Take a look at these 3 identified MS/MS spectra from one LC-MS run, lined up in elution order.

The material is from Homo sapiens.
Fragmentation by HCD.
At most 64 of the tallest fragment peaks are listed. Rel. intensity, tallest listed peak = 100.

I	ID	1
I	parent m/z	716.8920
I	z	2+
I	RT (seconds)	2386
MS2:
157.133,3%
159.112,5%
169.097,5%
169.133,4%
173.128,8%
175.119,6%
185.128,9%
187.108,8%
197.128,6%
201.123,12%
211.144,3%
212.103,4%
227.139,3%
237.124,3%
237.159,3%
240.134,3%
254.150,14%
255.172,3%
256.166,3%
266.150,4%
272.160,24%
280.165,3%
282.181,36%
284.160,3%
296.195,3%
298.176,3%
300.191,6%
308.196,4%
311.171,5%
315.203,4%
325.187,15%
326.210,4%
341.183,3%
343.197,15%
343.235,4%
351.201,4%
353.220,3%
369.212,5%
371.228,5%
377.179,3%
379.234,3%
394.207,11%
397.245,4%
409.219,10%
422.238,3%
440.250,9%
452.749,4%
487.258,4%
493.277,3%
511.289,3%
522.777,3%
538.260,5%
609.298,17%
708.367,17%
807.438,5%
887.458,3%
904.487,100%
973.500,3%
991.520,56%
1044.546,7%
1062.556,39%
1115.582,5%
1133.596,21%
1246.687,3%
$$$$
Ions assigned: {"175.119": "y1 +R", "409.219": "y3 +YA", "538.260": "y4 +E", "609.298": "y5 +A", "708.367": "y6 +V", "807.438": "y7 +V", "904.487": "y8 +P", "452.749": "y8^2", "991.520": "y9 +S", "1062.556": "y10 +A", "1133.596": "y11 +A", "1246.687": "y12 +L", "187.108": "b2 +VS", "300.191": "b3 +L", "371.228": "b4 +A", "887.458": "y8-NH3", "973.500": "y9-H2O", "487.258": "y9-H2O^2", "1044.546": "y10-H2O", "522.777": "y10-H2O^2", "1115.582": "y11-H2O", "169.097": "b2-H2O", "282.181": "b3-H2O", "353.220": "b4-H2O", "511.289": "b6-H2O", "159.112": "a2", "343.235": "a4", "157.133": "int(LA-CO)", "169.133": "int(PV-CO)", "173.128": "int(SL-CO)", "185.128": "int(LA)", "197.128": "int(PV)", "201.123": "int(SL)", "254.150": "int(SLA-H2O)", "256.166": "int(LAA)", "266.150": "int(SPV-H2O)", "272.160": "int(SLA)", "284.160": "int(SPV)", "296.195": "int(PVV)", "343.197": "int(SLAA)"}
Leading candidate: VSLAASPVVAEYAR
Confidence in the match: 0.99
Other candidates: none
PTMs: none | Share of listed intensity explained: 82%

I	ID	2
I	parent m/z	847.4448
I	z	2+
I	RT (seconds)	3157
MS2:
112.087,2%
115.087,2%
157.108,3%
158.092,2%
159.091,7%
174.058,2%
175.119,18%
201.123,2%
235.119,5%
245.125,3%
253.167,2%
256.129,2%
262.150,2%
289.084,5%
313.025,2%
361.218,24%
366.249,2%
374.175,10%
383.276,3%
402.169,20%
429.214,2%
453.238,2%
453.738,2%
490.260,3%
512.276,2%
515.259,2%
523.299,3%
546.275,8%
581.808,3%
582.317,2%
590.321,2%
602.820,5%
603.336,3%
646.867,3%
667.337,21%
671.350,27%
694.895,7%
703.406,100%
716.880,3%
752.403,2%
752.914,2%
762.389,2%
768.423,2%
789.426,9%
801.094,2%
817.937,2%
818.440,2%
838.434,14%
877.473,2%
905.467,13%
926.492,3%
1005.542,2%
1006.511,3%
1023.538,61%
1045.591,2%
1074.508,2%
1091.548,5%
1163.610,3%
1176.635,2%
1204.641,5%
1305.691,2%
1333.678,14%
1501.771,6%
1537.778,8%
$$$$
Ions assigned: {"175.119": "y1 +R", "262.150": "y2 +S", "361.218": "y3 +V", "490.260": "y4 +E", "603.336": "y5 +L", "789.426": "y6 +W", "926.492": "y7 +H", "1023.538": "y8 +P", "512.276": "y8^2", "590.321": "y9^2 +R", "646.867": "y10^2 +L", "703.406": "y11^2 +L", "174.058": "b1 +(+42.01)-M", "289.084": "b2 +D", "402.169": "b3 +L", "515.259": "b4 +L", "671.350": "b5 +R", "905.467": "b7 +PH", "453.238": "b7^2", "1091.548": "b8 +W", "546.275": "b8^2", "1204.641": "b9 +L", "602.820": "b9^2", "1333.678": "b10 +E", "667.337": "b10^2", "716.880": "b11^2 +V", "157.108": "y1-H2O", "158.092": "y1-NH3", "245.125": "y2-NH3", "1005.542": "y8-H2O", "1006.511": "y8-NH3", "581.808": "y9-NH3^2", "694.895": "y11-NH3^2", "752.403": "y12-NH3^2", "1074.508": "b8-NH3", "1501.771": "b12-H2O", "374.175": "a3", "877.473": "a7", "1176.635": "a9", "838.434": "precursor-H2O^2", "235.119": "int(PH)", "383.276": "int(LLR)", "429.214": "int(WLE)", "762.389": "int(PHWLEV)", "112.087": "Imm-R-NH3", "159.091": "Imm-W", "453.738": "b7^2 iso1"}
Leading candidate: (+42.01)-MDLLRPHWLEVSR
Confidence in the match: 0.99
Other candidates: none
PTMs: acetylation on the N-terminus | Share of listed intensity explained: 91%

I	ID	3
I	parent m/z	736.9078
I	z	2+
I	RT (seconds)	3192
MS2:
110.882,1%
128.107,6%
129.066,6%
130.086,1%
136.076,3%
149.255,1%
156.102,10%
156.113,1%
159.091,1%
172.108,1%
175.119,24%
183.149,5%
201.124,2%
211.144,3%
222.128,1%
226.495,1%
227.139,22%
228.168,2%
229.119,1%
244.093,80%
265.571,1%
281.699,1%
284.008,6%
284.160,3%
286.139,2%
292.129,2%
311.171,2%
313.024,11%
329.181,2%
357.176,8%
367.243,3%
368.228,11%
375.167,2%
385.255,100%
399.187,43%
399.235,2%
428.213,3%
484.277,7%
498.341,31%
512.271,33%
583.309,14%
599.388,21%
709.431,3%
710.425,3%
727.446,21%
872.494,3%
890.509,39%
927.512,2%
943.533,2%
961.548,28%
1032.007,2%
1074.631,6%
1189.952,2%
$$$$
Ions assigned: {"175.119": "y1 +R", "385.255": "y3 +PL", "498.341": "y4 +L", "599.388": "y5 +T", "727.446": "y6 +Q", "890.509": "y7 +Y", "961.548": "y8 +A", "1074.631": "y9 +L", "156.102": "b1 +(+42.01)-L", "227.139": "b2 +A", "284.160": "b3 +G", "399.187": "b4 +D", "512.271": "b5 +L", "583.309": "b6 +A", "367.243": "y3-H2O", "368.228": "y3-NH3", "709.431": "y6-H2O", "710.425": "y6-NH3", "872.494": "y7-H2O", "943.533": "y8-H2O", "128.107": "a1", "484.277": "a5", "129.066": "int(AG)", "183.149": "int(LP-CO)", "201.124": "int(DL-CO)", "211.144": "int(LP)", "229.119": "int(DL)", "244.093": "int(AGD)", "286.139": "int(GDL)", "292.129": "int(YQ)", "357.176": "int(AGDL)", "136.076": "Imm-Y"}
Leading candidate: (+42.01)-LAGDLAYQTLPLR
Confidence in the match: 0.99
Other candidates: none
PTMs: acetylation on the N-terminus | Share of listed intensity explained: 92%